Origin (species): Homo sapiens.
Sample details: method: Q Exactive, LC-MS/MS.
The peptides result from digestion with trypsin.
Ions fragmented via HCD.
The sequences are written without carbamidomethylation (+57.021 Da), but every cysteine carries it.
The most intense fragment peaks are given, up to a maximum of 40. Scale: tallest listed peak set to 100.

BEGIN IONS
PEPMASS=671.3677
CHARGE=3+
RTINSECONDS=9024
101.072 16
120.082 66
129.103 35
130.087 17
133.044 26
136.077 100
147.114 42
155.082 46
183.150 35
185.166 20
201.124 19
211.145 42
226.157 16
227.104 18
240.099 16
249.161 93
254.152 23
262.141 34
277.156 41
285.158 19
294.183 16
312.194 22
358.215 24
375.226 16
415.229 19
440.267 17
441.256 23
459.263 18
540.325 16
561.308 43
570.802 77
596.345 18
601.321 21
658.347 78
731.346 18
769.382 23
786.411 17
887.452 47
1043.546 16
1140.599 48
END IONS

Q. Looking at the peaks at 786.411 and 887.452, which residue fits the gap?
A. The gap is 101.041, which matches threonine (T), residue mass 101.048.

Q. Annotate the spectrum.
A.
147.114 → y1
262.141 → y2
375.226 → y3
601.321 → y5
786.411 → y7
887.452 → y8
1043.546 → y10
1140.599 → y11
570.802 → y11++
277.156 → b2
561.308 → b5
129.103 → y1-H2O
130.087 → y1-NH3
769.382 → y7-NH3
249.161 → a2
155.082 → int(PG)
183.150 → int(PL-CO)
201.124 → int(VT)
211.145 → int(PL)
227.104 → int(PQ[Deamidated])
254.152 → int(PGV)
285.158 → int(LGN)
294.183 → int(PLT-H2O)
312.194 → int(PLT)
101.072 → imm(Q)
136.077 → imm(Y)

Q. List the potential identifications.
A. YILGNPLTPGVTQGPQ[Deamidated]IDK
Est. probability: 0.99

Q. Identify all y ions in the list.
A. y1, y2, y3, y5, y7, y8, y10 and y11.

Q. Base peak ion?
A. The signal at m/z 136.077 is annotated imm(Y): the immonium ion of tyrosine.